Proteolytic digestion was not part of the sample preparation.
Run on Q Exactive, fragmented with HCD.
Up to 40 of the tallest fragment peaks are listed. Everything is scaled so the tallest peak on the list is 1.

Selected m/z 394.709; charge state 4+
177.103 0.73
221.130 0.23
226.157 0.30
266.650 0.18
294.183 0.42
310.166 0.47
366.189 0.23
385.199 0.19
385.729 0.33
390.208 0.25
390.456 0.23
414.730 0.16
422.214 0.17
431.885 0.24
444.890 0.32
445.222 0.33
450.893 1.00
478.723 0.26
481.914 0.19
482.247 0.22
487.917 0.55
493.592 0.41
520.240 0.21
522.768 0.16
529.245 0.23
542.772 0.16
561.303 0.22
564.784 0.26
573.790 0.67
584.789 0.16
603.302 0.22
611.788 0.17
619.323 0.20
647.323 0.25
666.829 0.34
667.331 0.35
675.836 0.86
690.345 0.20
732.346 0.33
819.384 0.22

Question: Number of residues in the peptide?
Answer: 15 amino acid residues.

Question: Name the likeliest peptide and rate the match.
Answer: PKGFGRGGAESHTFK (very strong, 99%)

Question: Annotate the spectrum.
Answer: 226.157 [b2] | 266.650 [y4^2] | 294.183 [y2] | 310.166 [y5^2] | 390.208 [precursor-H2O^4] | 390.456 [precursor-NH3^4] | 414.730 [b9^2] | 431.885 [y12^3] | 450.893 [y13^3] | 493.592 [y14^3] | 522.768 [b11^2] | 564.784 [y11-H2O^2] | 573.790 [y11^2] | 619.323 [y5] | 647.323 [y12^2] | 666.829 [y13-H2O^2] | 667.331 [y13-H2O^2 13C] | 675.836 [y13^2]

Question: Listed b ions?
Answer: b2, b9 and b11.

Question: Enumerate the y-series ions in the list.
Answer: y2, y4, y5, y11, y12, y13 and y14.

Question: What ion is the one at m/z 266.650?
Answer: The signal at m/z 266.650 is annotated y4^2: the last 4 residues (HTFK), charge 2+.